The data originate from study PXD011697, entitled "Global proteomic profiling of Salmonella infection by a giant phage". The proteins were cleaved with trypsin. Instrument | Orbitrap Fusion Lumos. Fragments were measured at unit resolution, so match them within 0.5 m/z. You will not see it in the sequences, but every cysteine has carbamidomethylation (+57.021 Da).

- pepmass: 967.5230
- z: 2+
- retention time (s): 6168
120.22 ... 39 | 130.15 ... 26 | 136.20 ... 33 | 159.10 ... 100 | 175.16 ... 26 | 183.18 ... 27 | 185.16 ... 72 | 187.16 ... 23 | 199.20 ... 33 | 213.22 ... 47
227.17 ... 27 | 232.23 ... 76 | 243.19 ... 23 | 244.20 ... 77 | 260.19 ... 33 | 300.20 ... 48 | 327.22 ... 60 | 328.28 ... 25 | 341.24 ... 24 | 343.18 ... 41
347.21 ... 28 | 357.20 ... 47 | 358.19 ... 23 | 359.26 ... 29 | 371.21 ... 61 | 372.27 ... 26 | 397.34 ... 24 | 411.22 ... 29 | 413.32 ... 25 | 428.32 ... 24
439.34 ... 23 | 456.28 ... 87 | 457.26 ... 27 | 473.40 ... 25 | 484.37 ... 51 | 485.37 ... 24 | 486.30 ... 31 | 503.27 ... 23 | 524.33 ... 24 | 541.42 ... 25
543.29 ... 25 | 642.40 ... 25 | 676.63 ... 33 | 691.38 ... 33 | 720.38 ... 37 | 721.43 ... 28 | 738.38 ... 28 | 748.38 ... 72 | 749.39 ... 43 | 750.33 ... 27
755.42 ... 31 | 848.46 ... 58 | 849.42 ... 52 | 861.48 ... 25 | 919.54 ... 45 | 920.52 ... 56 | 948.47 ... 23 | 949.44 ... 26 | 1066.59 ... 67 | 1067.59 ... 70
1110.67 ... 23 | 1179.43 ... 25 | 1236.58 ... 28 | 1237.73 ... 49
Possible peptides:
1) IVNELEGIFAGAGW[+3.9949]NVIK (strong, 85%)
2) other (very weak, 15%)
Elemental formula: C89H140N22O26
Calculated mass: 1933.0309 Da
Matched intensity: 36%
Neutral mass: 1933.031 Da
Residues whose order the peaks leave open: I1-V2, L5-E6, G11-A12, G13-W14, I17-K18
Peak annotations:
260.19,y2
359.26,y3
473.40,y4
720.38,y6
848.46,y8
919.54,y9
1066.59,y10
1236.58,y12
861.48,y16^2
213.22,b2
327.22,b3
456.28,b4
755.42,b7
130.15,y1-NH3
243.19,y2-NH3
341.24,y3-H2O
439.34,b4-NH3
738.38,b7-NH3
185.16,a2
428.32,a4
541.42,a5
120.22,F immonium
457.26,b4+i